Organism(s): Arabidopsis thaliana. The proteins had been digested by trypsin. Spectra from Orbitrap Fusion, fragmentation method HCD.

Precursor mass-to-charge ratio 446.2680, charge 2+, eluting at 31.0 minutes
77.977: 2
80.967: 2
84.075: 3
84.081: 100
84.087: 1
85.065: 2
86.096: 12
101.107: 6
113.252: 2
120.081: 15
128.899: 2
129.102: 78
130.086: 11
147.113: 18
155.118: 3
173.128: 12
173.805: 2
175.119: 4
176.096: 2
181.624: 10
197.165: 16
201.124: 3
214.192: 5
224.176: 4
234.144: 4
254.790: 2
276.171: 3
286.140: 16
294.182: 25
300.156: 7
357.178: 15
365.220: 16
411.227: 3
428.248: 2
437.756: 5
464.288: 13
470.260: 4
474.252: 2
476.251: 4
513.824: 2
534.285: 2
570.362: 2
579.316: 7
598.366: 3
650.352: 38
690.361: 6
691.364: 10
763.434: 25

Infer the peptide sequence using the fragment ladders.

The 2+ precursor at m/z 446.2680 corresponds to a neutral mass of 890.521 Da.

Starting from water plus a proton (19.018), the y series reads from the C-terminus:
y1 147.113: +128.095 = K
y2 294.182: +147.069 = F
y3 365.220: +71.038 = A
y4 464.288: +99.068 = V
y5 579.316: +115.028 = D
y6 650.352: +71.036 = A
y7 763.434: +113.082 = L/I
Last y ion to MH+: 128.09 = K

b fragments, read from the N-terminus, starting with one proton (1.007):
b(n) 428.248: +427.241 = a stretch of undetermined residues
b(n) 598.366: +170.118 = a gap consistent with A + V, or G + L/I
Subtract the last b ion from the whole peptide (MH+, less water): 275.15 = a gap consistent with F + K

The matched sequence, KIADVAFK, has a theoretical mass of 890.523 Da. Telling L from I takes more than these masses.

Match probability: 99%
Explained peaks:
  84.081 Imm-K-NH3
  129.102 y1-H2O
  650.352 y6
  294.182 y2
  763.434 y7
  147.113 y1
  286.140 internal ADV
  365.220 y3
  357.178 internal ADVA
  120.081 Imm-F
  464.288 y4
  86.096 Imm-L/I
  130.086 y1-NH3
  300.156 internal IAD
  579.316 y5
  101.107 a1
  437.756 precursor-NH3^2
  214.192 a2
  224.176 b2-H2O
  276.171 y2-H2O
  411.227 b4-NH3
  598.366 b6
  428.248 b4
  570.362 a6